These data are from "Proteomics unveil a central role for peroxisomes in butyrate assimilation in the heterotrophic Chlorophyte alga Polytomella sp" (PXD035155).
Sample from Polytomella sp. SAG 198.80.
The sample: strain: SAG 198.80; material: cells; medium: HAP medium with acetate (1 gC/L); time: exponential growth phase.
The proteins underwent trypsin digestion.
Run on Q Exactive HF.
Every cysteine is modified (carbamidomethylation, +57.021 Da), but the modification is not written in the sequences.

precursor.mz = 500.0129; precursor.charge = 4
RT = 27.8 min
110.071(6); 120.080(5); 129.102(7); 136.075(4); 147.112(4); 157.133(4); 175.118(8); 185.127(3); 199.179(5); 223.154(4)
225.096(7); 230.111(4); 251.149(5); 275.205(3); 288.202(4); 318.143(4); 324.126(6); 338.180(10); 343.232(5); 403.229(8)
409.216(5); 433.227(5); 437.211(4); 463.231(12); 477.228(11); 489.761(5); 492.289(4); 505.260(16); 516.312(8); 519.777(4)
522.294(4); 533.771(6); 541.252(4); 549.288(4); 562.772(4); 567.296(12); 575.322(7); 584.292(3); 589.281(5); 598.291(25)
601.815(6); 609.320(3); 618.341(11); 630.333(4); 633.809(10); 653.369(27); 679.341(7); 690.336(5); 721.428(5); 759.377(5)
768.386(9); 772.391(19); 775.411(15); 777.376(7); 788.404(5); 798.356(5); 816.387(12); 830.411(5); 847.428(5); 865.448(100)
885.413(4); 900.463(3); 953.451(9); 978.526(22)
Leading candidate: ADHLLEHHLEALLDDKK (firm)
Modifications: none; Formula: C88H141N25O28; Calculated mass: 1996.0378 Da; Mass error: -7.6 ppm; Share of listed intensity explained: 27%; Backbone bonds with an ion: 12 of 16; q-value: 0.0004; Protein: glycine--tRNA ligase (PPAR00522_LOCUS5943, A0A7S0YAM2); Protein positions: 170-186; Observed mass: 1996.022 Da; Order not shown by the fragments: A1-H3, L5-E6
Matched peaks:
110.071  immonium H
129.102  y1-H2O
147.112  y1
275.205  y2
324.126  b3
409.216  a4
437.211  b4
477.228  b8²⁺
505.260  y4
533.771  b9²⁺
589.281  b10-H2O²⁺
598.291  b10²⁺
618.341  y5
633.809  b11²⁺
679.341  b6
788.404  a7
816.387  b7
953.451  b8